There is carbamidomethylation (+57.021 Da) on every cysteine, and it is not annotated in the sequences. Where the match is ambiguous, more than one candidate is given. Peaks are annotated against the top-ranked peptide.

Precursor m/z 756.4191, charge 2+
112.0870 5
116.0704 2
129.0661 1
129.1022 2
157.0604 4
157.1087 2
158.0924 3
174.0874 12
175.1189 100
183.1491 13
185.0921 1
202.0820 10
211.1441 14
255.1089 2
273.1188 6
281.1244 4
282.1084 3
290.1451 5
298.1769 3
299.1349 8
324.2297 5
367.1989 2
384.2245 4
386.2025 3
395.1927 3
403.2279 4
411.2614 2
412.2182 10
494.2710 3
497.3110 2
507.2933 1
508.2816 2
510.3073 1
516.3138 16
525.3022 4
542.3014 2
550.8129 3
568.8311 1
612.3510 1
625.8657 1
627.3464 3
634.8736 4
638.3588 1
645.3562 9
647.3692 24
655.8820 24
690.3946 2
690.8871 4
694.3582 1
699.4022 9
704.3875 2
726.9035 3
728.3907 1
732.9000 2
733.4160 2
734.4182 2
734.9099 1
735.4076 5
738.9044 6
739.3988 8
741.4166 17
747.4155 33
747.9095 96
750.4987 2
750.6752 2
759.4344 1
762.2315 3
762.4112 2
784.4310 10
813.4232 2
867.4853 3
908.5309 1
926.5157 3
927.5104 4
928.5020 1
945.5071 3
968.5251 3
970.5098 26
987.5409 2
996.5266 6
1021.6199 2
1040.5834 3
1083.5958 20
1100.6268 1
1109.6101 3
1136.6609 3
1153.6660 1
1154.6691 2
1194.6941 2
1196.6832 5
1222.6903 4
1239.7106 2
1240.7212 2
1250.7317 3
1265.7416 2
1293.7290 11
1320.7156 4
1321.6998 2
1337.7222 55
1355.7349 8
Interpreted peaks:
112.0870  R-NH3 immonium
157.1087  y1-H2O
158.0924  y1-NH3
174.0874  a2
175.1189  y1
183.1491  int. PI-CO
185.0921  int. SP
202.0820  b2
211.1441  int. PI
273.1188  y2-NH3
281.1244  b3-H2O
282.1084  b3-NH3
290.1451  y2
298.1769  int. SPI
299.1349  b3
324.2297  int. PII
384.2245  a4
386.2025  y3-NH3
395.1927  b4-NH3
403.2279  y3
411.2614  int. SPII
412.2182  b4
494.2710  y7++
497.3110  a5
507.2933  b5-H2O
508.2816  b5-NH3
510.3073  int. PIIW
516.3138  y4
525.3022  b5
542.3014  y8-NH3++
550.8129  y8++
627.3464  y5-H2O
645.3562  y5
647.3692  y10-NH3++
655.8820  y10++
690.3946  y11-H2O++
690.8871  y11-NH3++
694.3582  b6-NH3
699.4022  y11++
747.4155  precursor-H2O++
747.9095  precursor-NH3++
784.4310  y6-NH3
867.4853  b7
968.5251  a8
970.5098  y7-NH3
987.5409  y7
996.5266  b8
1083.5958  y8-NH3
1100.6268  y8
1109.6101  b9
1194.6941  a10
1196.6832  y9-NH3
1222.6903  b10
1293.7290  y10-NH3
1337.7222  b11
Best candidate: NSPIIWRELLDR - 99%
Elemental formula: C68H110N20O19
Theoretical neutral mass: 1510.8256 Da
Explained intensity: 83%
Backbone bonds with an ion: 10 of 11
Stretches of unproven order: W6-R7

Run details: Sample conditions: run type: standard. Dissociation method: HCD. Material: synthetic peptides.